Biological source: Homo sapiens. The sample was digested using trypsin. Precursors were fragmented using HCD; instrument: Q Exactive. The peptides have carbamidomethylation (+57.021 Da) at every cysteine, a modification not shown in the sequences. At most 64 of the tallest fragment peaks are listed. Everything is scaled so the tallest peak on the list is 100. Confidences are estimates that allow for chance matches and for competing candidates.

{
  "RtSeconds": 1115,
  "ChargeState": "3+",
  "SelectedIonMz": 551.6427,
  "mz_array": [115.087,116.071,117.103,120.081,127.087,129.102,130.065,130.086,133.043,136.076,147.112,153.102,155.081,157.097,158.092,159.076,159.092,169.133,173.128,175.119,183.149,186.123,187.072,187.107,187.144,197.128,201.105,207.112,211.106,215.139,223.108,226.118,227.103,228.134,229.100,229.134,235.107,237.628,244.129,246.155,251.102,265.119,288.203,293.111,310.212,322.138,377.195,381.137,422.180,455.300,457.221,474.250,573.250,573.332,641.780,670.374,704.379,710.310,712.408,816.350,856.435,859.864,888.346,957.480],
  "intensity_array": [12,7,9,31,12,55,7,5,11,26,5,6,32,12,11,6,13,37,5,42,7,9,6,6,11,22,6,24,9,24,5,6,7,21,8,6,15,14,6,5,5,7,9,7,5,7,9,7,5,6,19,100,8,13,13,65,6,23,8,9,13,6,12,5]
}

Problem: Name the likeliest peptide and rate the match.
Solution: VQKVQLTGEPVPMAR
ID confidence: 99%
Close rivals: none in contention

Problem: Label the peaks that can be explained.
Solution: 158.092: y1-NH3; 175.119: y1; 211.106: b2-NH3; 228.134: b2; 237.628: y4²⁺; 246.155: y2; 377.195: y3; 455.300: b4; 457.221: y4-NH3; 474.250: y4; 670.374: y6; 704.379: b13²⁺; 856.435: y8; 957.480: y9

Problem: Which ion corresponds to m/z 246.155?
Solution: mz=246.155; ion=y2; description=the last 2 residues (AR), charge 1+